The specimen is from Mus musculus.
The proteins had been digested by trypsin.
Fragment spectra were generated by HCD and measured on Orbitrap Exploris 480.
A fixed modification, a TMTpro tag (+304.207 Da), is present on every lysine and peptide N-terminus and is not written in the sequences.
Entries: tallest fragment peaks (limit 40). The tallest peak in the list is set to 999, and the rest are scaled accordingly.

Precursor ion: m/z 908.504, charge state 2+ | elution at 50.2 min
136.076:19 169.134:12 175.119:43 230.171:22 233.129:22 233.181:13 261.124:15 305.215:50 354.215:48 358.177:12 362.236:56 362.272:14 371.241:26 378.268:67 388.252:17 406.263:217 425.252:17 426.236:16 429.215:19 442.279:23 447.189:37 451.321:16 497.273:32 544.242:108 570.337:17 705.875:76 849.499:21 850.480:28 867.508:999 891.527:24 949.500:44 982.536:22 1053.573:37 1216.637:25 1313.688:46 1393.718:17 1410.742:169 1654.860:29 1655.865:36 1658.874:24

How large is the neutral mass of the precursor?
First m/z − 1.00728, then × 2: 1814.993 Da.

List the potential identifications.
TPPYADPSLQAPVR
Estimated probability: 0.99

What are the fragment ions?
imm Y 136.076 | y1 175.119 | int PY-CO 233.129 | int PY 261.124 | tag ion 305.215 | y3-NH3 354.215 | int PPY 358.177 | y3 371.241 | a1 378.268 | b1 406.263 | y4-NH3 425.252 | int PSLQ 426.236 | int PPYA 429.215 | y4 442.279 | int PYAD 447.189 | int PSLQA 497.273 | int PPYAD 544.242 | y5 570.337 | y13 2+ 705.875 | y8-H2O 849.499 | y8-NH3 850.480 | y8 867.508 | b6 949.500 | y9 982.536 | y10 1053.573 | y11 1216.637 | y12 1313.688 | y13-NH3 1393.718 | y13 1410.742

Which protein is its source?
Transcription factor p65 (Rela, Q04207), residues 254 to 267.